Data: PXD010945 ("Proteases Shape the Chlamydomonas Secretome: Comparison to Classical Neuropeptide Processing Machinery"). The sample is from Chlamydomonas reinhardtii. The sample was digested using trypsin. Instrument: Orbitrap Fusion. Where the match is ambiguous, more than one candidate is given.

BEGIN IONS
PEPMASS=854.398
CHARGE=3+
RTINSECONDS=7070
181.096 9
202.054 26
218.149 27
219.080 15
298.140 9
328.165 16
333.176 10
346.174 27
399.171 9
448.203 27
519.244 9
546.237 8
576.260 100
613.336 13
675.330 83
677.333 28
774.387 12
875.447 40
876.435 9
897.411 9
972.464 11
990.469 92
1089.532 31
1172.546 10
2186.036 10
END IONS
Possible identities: {"AM(ox)PTFIGYFNGEQVDTVVGADDAK": "99%"}
Modifications: oxidation on M2 | Explained intensity: 88% | Bond coverage: 13 of 23 | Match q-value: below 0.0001 | Order not fixed by the main ion series: A1-M2, P3-I6, G7-Y8, F9-Q13, A23-K24
Assigned peaks: 576.260 y6, 990.469 y10, 675.330 y7, 875.447 y9, 1089.532 y11, 677.333 b6, 218.149 y2, 346.174 int(PTF), 448.203 y4, 328.165 int(PTF-18), 219.080 b2, 613.336 b6-64, 774.387 y8, 972.464 y10-18, 333.176 y3, 897.411 b8, 399.171 b4-18, 519.244 y5, 546.237 b5-18